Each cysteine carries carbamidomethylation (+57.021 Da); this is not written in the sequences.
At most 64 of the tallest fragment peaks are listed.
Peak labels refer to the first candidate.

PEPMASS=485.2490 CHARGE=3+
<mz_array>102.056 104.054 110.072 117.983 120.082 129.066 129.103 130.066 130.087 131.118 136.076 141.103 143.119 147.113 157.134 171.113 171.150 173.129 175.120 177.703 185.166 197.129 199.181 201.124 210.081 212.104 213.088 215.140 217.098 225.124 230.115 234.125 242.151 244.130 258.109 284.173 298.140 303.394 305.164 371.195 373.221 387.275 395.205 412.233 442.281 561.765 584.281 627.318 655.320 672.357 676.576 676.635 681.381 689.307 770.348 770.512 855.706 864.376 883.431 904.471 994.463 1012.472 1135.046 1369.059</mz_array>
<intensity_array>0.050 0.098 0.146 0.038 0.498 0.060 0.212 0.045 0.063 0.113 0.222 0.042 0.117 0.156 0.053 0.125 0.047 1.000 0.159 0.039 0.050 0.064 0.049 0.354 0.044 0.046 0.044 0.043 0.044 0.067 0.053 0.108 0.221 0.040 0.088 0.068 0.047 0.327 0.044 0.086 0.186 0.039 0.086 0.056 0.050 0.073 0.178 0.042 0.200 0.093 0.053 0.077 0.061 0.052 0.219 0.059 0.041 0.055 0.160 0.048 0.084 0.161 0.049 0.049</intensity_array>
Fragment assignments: [(147.113, "y1 +K"), (284.173, "y2 +H"), (412.233, "y3 +Q"), (584.281, "y5 +GD"), (655.320, "y6 +A"), (770.348, "y7 +D"), (883.431, "y8 +L"), (1012.472, "y9 +E"), (627.318, "y11^2 +IQ"), (201.124, "b2 +SL"), (129.103, "y1-18"), (130.087, "y1-17"), (395.205, "y3-17"), (994.463, "y9-18"), (561.765, "y10-18^2"), (173.129, "a2"), (129.066, "AG internal"), (230.115, "QE-28 internal"), (242.151, "IQ internal"), (258.109, "QE internal"), (371.195, "IQE internal"), (102.056, "imm. E"), (110.072, "imm. H")]
Peptide candidates:
1) SLIQELDAGDQHK 0.99
Modifications: none
Calculated monoisotopic mass: 1452.7209 Da
Precursor error: +3.0 ppm
Bonds covered: 9 of 12
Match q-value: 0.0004
Species: Drosophila melanogaster

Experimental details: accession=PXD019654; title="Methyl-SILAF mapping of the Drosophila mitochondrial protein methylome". The sample derives from Drosophila melanogaster. The digestion used trypsin. Fragmentation = HCD.